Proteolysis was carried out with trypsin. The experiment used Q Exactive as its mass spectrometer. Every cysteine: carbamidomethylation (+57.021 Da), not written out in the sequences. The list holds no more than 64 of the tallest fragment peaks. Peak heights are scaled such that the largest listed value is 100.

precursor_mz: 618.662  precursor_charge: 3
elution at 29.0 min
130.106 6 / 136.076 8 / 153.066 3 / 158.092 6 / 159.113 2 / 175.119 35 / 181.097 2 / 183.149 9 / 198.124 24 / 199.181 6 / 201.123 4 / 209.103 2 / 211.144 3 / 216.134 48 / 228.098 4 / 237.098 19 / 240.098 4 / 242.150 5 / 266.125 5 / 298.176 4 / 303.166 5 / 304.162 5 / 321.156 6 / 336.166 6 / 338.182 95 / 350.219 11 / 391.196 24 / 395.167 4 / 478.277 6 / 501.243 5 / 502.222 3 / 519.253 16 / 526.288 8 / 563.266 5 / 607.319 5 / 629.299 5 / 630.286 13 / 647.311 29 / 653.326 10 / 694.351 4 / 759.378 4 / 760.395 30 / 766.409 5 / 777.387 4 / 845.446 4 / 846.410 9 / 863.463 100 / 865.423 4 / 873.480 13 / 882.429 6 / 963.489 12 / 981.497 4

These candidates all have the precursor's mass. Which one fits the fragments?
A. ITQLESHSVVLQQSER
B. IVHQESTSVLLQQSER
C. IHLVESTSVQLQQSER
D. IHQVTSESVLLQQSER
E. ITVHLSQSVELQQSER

Answer: B
Matching b and y ions: 6 for A, 13 for B, 6 for C, 10 for D and 6 for E.

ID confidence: 0.99
Labelled peaks: 158.092: y_1-NH3 | 175.119: y_1 | 304.162: y_2 | 350.219: b_3 | 391.196: y_3 | 395.167: HQE internal | 478.277: b_4 | 501.243: y_4-H2O | 502.222: y_4-NH3 | 519.253: y_4 | 607.319: b_5 | 629.299: y_5-H2O | 630.286: y_5-NH3 | 647.311: y_5 | 694.351: b_6 | 760.395: y_6 | 777.387: b_7-H2O | 873.480: y_7 | 882.429: b_8 | 963.489: b_9-H2O | 981.497: b_9